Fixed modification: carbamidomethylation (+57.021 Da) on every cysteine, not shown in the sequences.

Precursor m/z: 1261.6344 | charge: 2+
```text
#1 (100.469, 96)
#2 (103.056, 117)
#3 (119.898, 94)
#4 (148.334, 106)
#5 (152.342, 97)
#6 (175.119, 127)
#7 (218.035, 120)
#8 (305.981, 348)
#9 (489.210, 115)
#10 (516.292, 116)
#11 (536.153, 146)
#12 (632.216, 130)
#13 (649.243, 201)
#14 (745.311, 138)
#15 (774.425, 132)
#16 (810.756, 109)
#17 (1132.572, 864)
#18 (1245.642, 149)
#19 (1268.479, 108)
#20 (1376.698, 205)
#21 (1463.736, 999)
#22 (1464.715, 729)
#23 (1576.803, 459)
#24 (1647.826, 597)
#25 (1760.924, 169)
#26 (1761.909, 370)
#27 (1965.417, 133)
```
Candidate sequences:
1. ICNNM[Oxidation]LLAISMIGTAEAMNLGIR (highly likely)
Mods: oxidation on M5 | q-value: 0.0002 | Organism: Homo sapiens | Precursor neutral mass: 2521.254 Da | Stretches of unproven order: I1-M5, G13-E16, A17-I22
Peaks accounted for: [(175.119, "y1"), (774.425, "y7"), (1132.572, "y11"), (1245.642, "y12"), (1376.698, "y13"), (1463.736, "y14"), (1576.803, "y15"), (1647.826, "y16"), (1760.924, "y17"), (649.243, "b5"), (632.216, "b5-NH3"), (745.311, "b6-NH3"), (489.210, "NNM[Oxidation]L internal"), (536.153, "CNNM[Oxidation] internal")]

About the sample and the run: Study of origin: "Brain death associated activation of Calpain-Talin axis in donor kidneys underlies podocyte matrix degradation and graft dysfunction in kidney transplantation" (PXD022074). In terms of species, the sample is from Homo sapiens. Sample conditions: run type: fraction series; material: kidney cortex biopsy, pooled; fraction: gel slice 17. The digest was prepared with trypsin. Measured on Q Exactive HF.